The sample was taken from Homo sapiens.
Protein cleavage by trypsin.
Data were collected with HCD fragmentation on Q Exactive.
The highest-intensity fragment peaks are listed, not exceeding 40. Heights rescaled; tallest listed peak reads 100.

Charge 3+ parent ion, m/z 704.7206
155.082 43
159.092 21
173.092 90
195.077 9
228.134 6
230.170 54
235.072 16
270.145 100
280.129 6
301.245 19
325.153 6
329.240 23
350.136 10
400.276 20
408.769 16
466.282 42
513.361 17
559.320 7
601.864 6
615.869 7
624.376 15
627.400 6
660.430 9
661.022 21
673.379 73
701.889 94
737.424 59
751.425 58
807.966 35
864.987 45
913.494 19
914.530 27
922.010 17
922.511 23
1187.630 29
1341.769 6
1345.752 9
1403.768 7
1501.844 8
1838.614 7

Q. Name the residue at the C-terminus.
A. Proline, P.

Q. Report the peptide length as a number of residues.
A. Residue count: 17.

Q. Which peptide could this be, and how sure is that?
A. (tmt)-VALFRDWIDGVLNNPGP 99%

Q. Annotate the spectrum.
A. {"y2-H2O": 155.082, "Imm-W": 159.092, "y2": 173.092, "int(LN)": 228.134, "whole tag": 230.170, "y3": 270.145, "a1": 301.245, "b1": 329.240, "b2": 400.276, "b5(2+)": 408.769, "b6(2+)": 466.282, "b3": 513.361, "b7(2+)": 559.320, "b8(2+)": 615.869, "b4": 660.430, "b9(2+)": 673.379, "b10(2+)": 701.889, "b11(2+)": 751.425, "b12(2+)": 807.966, "b13(2+)": 864.987, "b14-NH3(2+)": 913.494, "b6-NH3": 914.530, "b14(2+)": 922.010, "b14(2+)+i": 922.511, "b9": 1345.752, "b11": 1501.844}

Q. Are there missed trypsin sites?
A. The peptide has 1, after R5.

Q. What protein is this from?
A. Azurocidin (AZU1, P20160), residues 232 to 248.

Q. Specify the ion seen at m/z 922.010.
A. The peak at m/z 922.010 is the ion b14(2+), which here means the first 14 residues (VALFRDWIDGVLNN), charge 2+.